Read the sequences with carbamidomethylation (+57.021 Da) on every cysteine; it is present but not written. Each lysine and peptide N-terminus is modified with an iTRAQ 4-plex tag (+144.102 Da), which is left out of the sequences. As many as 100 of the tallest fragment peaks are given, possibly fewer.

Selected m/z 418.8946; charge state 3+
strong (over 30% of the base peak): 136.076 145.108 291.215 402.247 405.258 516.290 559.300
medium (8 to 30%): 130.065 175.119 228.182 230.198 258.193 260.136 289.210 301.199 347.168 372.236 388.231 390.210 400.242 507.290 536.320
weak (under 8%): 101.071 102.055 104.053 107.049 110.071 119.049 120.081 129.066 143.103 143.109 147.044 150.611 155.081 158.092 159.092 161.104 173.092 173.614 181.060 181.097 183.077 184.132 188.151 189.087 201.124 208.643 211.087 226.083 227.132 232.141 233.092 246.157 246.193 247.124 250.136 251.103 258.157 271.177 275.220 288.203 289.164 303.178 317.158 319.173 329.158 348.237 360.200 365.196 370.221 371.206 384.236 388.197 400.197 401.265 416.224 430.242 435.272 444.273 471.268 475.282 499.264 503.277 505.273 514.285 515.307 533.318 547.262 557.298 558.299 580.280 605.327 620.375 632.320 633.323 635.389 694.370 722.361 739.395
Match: IWDYQNK
Confidence: 0.98
PTMs: only the fixed ones; Monoisotopic mass: 1253.6648 Da; Intensity explained: 51%; Species: Mus musculus; Stretches of unproven order: none
Ion assignments:
  136.076 Y immonium
  559.300 b3
  291.215 y1
  405.258 y2
  145.108 cleaved tag
  516.290 y3-NH3
  258.193 b1
  388.231 y2-NH3
  230.198 a1
  101.071 Q immonium
  444.273 b2
  159.092 W immonium
  515.307 y3-H2O
  694.370 a4
  533.318 y3
  722.361 b4

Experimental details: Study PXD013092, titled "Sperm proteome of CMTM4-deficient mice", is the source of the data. The sample material stems from Mus musculus. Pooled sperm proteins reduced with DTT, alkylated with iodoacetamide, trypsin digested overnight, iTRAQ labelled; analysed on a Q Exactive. Sample conditions: material: sperm; itraq mix: Cmtm4 knockout and wild type. The peptides come from proteins digested with trypsin. Analysis was carried out on Q Exactive.